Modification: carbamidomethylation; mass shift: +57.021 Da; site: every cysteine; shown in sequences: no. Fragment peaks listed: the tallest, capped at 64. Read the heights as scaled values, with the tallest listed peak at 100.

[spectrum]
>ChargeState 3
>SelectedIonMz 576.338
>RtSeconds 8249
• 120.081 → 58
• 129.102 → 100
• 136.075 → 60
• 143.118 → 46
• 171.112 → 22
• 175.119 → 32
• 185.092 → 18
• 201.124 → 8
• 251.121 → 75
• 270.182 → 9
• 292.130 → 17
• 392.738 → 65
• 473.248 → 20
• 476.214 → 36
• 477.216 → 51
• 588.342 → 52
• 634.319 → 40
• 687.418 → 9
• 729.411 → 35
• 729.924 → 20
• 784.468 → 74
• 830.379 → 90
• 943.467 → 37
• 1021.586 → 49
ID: GLVLVSHPQPLLGGSPR (confidence 0.90)
Mods: none; Elemental formula: C78H131N23O21; Monoisotopic mass: 1725.9890 Da; Share of listed intensity explained: 21%; Cleavages seen: 5 of 16; Protein match: Serine aminopeptidase S33 domain-containing protein (PP_3367, Q88HJ0); Location: 31-47
What each peak is: {"y10": 1021.586, "a2": 143.118, "y14^2": 729.411, "y1": 175.119, "b2": 171.112, "y5": 473.248, "b3": 270.182}

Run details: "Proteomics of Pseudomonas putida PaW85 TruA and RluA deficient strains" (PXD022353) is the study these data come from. Source organism: Pseudomonas putida KT2440. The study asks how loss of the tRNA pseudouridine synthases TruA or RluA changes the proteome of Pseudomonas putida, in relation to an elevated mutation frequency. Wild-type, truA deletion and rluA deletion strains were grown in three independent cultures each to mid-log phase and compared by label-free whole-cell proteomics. The sample: strain: PaW85 (KT2440 isogenic); material: whole cells; genotype: truA deletion; medium: M9 glucose + casamino acids; time: mid-log phase. The digestion used trypsin. Measurements were performed with LTQ Orbitrap XL as the instrument.